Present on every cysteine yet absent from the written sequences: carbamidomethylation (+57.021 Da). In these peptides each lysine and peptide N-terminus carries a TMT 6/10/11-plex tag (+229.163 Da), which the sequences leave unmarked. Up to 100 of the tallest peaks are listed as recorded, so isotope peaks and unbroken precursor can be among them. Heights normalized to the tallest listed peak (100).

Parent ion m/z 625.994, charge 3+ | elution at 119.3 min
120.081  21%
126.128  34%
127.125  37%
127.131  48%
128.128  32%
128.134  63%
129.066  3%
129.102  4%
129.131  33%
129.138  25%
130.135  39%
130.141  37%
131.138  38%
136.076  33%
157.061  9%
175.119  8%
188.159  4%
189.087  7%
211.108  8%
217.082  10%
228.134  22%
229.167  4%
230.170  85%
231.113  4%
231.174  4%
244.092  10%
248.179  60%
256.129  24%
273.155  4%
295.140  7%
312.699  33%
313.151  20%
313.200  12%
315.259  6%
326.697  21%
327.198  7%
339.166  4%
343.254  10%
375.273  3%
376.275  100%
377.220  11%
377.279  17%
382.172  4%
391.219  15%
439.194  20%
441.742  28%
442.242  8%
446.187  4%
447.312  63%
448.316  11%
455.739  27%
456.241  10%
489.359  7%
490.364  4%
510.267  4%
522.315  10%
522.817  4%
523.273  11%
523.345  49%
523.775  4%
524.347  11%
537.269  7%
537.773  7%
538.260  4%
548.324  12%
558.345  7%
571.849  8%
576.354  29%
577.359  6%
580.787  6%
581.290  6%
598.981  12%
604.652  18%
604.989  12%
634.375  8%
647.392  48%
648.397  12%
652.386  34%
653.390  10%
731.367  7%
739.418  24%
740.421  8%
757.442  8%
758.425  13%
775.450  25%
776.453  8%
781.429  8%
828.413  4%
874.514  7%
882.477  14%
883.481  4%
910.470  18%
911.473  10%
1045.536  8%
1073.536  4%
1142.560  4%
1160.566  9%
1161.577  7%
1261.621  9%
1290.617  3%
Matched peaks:
| m/z | ion |
|---|---|
| 376.275 | y1 |
| 523.345 | y2 |
| 652.386 | y3 |
| 326.697 | y3++ |
| 739.418 | y4 |
| 1160.566 | y7 |
| 580.787 | y7++ |
| 343.254 | b1 |
| 634.375 | y3-H2O |
| 1142.560 | y7-H2O |
| 781.429 | b5-CH4SO |
| 910.470 | b6-CH4SO |
| 1073.536 | b7-CH4SO |
| 315.259 | a1 |
| 604.652 | p-CH4SO+++ |
| 120.081 | immonium F |
| 136.076 | immonium Y |
| 230.170 | cleaved tag |
| 126.128 | tag reporter |
| 127.125 | tag reporter |
| 127.131 | tag reporter |
| 128.128 | tag reporter |
| 128.134 | tag reporter |
| 129.131 | tag reporter |
| 129.138 | tag reporter |
| 130.135 | tag reporter |
| 130.141 | tag reporter |
| 131.138 | tag reporter |
| 231.174 | cleaved tag iso1 |
| 327.198 | y3++ iso1 |
| 377.279 | y1 iso1 |
| 524.347 | y2 iso1 |
| 581.290 | y7++ iso1 |
| 604.989 | p-CH4SO+++ iso1 |
| 653.390 | y3 iso1 |
| 740.421 | y4 iso1 |
| 911.473 | b6-CH4SO iso1 |
| 1161.577 | y7 iso1 |
Peptide call: IM(ox)PEEEYSEFK
Confidence: moderate
Lower-ranked matches: IMP(ox)EEEYSEFK (very low)
The site of the modification is ambiguous.
Protein: Ras GTPase-activating protein 1 (RASA1, P20936) | Location: 717-727 | Species: Homo sapiens | Observed mass: 1874.960 Da

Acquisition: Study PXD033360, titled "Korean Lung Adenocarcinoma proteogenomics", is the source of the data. The biological source of the sample is Homo sapiens. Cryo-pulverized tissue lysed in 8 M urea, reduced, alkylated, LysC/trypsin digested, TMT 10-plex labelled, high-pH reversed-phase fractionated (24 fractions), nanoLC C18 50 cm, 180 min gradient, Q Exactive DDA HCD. Sample details: material: lung tissue; clinical group: never-smoker lung adenocarcinoma without EGFR or ALK alteration; extract: tryptic peptides, high-pH reversed-phase fraction, global proteome; fraction: 4. The digesting enzyme was trypsin. Instrument: Q Exactive (fragmentation by HCD).